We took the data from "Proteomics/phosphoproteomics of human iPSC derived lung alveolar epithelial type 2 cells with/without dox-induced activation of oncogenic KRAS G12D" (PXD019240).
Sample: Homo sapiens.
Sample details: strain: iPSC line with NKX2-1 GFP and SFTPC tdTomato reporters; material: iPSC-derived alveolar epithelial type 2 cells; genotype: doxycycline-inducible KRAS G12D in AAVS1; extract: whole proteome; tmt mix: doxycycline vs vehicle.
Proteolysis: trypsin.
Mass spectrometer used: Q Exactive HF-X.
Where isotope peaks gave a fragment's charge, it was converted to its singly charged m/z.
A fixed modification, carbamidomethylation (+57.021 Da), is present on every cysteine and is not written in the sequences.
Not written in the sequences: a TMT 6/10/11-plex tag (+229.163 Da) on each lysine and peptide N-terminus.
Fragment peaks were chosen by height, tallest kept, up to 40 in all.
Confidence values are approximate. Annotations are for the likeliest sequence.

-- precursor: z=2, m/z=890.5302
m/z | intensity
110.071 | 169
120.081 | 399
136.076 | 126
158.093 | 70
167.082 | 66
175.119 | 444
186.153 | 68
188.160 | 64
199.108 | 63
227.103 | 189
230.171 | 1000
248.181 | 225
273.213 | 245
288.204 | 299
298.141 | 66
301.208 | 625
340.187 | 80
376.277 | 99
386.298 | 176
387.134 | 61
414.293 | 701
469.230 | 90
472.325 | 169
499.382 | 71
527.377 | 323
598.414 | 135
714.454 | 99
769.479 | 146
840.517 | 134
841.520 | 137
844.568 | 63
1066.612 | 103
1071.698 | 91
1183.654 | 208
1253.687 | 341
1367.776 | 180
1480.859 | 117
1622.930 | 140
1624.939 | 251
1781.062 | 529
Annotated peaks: 158.09 y1-17 | 175.12 y1 | 199.11 internal PE-28 | 227.10 internal PE | 230.17 tag ion | 273.21 a1 | 288.20 y2 | 298.14 internal APE | 301.21 b1 | 340.19 internal PEI | 386.30 a2 | 414.29 b2 | 469.23 internal PEIE | 472.33 y4 | 499.38 a3 | 527.38 b3 | 598.41 b4 | 714.45 y6 | 769.48 b7 | 840.52 b8 | 841.52 b8 isotope | 1066.61 b10 | 1253.69 y13
Sequences that fit:
- ALIAGGGAPEIELALR (confidence 0.99)
Chemical formula: C77[13C]4H139N20[15N]O23
Precursor mass error: +0.1 ppm
Protein match: T-complex protein 1 subunit delta (CCT4, P50991)
Location: 420-435
Protein's organism: Homo sapiens
Neutral mass: 1779.046 Da